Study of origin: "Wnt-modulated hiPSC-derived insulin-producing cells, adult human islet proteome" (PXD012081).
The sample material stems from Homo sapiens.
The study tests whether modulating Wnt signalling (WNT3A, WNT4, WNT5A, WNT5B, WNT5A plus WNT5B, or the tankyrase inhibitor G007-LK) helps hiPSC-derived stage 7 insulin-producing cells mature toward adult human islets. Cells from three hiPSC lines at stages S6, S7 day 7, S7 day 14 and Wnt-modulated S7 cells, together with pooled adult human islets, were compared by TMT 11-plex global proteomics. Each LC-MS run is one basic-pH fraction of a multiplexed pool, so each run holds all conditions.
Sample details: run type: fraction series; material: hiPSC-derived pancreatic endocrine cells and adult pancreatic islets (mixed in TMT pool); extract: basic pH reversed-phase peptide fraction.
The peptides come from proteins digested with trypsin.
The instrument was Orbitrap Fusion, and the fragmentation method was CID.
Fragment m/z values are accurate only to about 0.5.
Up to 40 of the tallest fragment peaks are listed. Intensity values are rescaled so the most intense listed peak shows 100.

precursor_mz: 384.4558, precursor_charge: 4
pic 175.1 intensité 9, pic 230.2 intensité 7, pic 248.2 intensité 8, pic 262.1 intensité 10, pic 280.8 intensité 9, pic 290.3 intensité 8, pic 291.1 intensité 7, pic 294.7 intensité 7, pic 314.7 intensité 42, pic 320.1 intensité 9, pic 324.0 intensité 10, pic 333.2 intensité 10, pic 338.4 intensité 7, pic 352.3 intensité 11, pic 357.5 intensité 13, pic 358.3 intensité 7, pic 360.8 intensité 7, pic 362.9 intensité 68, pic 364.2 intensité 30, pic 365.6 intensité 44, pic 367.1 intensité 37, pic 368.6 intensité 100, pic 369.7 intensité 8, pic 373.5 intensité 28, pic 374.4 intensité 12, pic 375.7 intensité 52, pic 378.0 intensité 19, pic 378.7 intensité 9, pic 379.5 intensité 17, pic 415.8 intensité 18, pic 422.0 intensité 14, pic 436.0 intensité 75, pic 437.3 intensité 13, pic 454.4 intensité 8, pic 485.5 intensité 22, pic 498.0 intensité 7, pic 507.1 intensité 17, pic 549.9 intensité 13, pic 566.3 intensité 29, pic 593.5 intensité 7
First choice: (tmt)-GVHPHIVEM(ox)DR
Probability: 0.95
Molecular formula: C63[13C]4H108N19[15N]O19S
Theoretical neutral mass: 1533.7925 Da
Error: +1.0 ppm
Explained intensity: 32%
Bonds covered: 7 of 10
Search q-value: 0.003
Protein match: Nebulette (NEBL, O76041)
Protein positions: 823-833
Neutral mass: 1533.794 Da
Residues whose order the peaks leave open: G1-H3, P4-H5
Peak labels: 175.1 y1 +R, 290.3 y2 +D, 437.3 y3 +M(ox), 566.3 y4 +E, 333.2 y5++ +V, 507.1 y8++ +PHI, 338.4 y8+++, 262.1 b3++ +(tmt)-GVH, 379.5 b5++ +PH, 436.0 b6++ +I, 485.5 b7++ +V, 549.9 b8++ +E, 367.1 b8+++